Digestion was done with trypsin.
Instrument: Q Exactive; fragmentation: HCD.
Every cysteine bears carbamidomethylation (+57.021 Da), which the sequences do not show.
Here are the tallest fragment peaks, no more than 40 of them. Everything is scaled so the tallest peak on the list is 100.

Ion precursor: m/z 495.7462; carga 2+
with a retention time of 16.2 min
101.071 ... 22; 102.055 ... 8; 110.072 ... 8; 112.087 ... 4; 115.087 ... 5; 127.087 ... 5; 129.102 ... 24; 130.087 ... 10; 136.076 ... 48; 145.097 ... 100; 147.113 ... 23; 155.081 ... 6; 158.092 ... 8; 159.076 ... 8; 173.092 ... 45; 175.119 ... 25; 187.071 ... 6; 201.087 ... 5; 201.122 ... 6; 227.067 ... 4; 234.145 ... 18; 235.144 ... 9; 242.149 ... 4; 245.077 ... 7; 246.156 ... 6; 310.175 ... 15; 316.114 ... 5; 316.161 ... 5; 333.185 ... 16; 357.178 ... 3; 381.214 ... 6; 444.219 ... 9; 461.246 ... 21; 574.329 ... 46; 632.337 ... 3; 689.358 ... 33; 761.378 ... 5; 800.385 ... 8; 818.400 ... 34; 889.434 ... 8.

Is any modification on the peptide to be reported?
None to report.

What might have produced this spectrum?
TAEDLQSAR - 0.99

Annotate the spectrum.
145.097 = a2+, 574.329 = y5+, 173.092 = b2+, 818.400 = y7+, 689.358 = y6+, 175.119 = y1+, 101.071 = imm Q, 461.246 = y4+, 333.185 = y3+, 444.219 = y4-NH3+, 159.076 = internal-SA, 102.055 = imm E, 889.434 = y8+, 158.092 = y1-NH3+, 800.385 = y7-H2O+, 245.077 = internal-ED, 246.156 = y2+, 155.081 = b2-H2O+, 201.087 = internal-AE, 316.114 = internal-AED, 316.161 = y3-NH3+, 112.087 = imm R-NH3, 242.149 = internal-LQ, 227.067 = internal-ED-H2O, 357.178 = internal-DLQ

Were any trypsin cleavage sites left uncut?
The peptide contains none.